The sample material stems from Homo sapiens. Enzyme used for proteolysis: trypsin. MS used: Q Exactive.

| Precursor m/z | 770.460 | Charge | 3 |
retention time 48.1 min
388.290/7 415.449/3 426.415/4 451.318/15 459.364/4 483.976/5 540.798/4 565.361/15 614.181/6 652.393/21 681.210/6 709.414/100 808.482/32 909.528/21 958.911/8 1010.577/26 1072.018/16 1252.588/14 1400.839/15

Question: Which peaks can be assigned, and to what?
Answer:
709.414 y_4
808.482 y_5
1010.577 y_7
652.393 y_3
909.528 y_6
1400.839 b_7
565.361 y_2
451.318 y_1

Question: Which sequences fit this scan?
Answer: [TMTpro]-K[TMTpro]FTNSLTTVGSNK[TMTpro] (confidence 99%)

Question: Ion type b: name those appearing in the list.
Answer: b7.